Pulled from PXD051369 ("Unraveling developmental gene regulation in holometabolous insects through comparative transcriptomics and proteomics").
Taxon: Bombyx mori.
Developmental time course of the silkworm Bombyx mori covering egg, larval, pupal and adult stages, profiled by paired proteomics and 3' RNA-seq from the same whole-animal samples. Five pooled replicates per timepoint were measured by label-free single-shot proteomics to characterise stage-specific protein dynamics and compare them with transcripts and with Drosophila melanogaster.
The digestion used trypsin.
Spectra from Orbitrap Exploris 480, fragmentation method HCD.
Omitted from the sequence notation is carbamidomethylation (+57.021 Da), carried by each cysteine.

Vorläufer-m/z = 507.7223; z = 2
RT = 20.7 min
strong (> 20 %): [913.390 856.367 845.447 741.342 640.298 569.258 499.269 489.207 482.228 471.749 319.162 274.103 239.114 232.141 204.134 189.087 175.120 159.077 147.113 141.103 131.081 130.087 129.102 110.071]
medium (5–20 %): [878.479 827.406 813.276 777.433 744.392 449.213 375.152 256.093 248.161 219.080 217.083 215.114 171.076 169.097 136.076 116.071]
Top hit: TGDTASYDGK (99%)
Modified residues: none
Share of listed intensity explained: 61%
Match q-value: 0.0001
Neutral mass: 1013.430 Da
Residues the ladder does not order: none
Marked peaks:
147.113,y1 +K
204.134,y2 +G
319.162,y3 +D
482.228,y4 +Y
569.258,y5 +S
640.298,y6 +A
741.342,y7 +T
856.367,y8 +D
913.390,y9 +G
159.077,b2 +TG
274.103,b3 +D
375.152,b4 +T
129.102,y1-H2O
130.087,y1-NH3
256.093,b3-H2O
131.081,a2
189.087,DT-CO internal
217.083,DT internal
136.076,imm. Y